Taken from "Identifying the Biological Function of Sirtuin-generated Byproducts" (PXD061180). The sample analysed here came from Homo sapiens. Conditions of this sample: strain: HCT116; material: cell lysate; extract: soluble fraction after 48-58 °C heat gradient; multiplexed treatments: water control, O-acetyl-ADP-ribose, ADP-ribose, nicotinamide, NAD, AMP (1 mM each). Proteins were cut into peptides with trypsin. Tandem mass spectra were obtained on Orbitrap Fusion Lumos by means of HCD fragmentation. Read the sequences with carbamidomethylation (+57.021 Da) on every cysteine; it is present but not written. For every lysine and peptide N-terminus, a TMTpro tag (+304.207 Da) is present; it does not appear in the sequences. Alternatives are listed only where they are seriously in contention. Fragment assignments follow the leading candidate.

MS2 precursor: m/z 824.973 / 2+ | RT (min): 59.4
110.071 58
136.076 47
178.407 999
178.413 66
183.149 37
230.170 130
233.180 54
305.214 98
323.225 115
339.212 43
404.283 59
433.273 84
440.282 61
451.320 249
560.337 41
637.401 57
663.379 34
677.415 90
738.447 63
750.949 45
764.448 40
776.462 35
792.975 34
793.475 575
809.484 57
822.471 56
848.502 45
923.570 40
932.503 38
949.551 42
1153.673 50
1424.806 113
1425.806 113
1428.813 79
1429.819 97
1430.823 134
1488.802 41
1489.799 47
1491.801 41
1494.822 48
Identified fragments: 451.320: y1; 305.214: whole tag; 433.273: b1; 738.447: y3; 809.484: y4; 637.401: y2; 776.462: b4-CH4SO; 792.975: p-CH4SO^2; 663.379: b3-CH4SO
Candidate: QM[Oxidation]FLATWK
Certainty: 0.90
Modifications: oxidation on M2; Monoisotopic mass: 1647.9304 Da; Matched intensity: 17%; Cleavages seen: 5 of 7; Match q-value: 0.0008; From protein: AP-1 complex subunit beta-1 (AP1B1, Q10567); Taxon: Homo sapiens; Precursor neutral mass: 1647.931 Da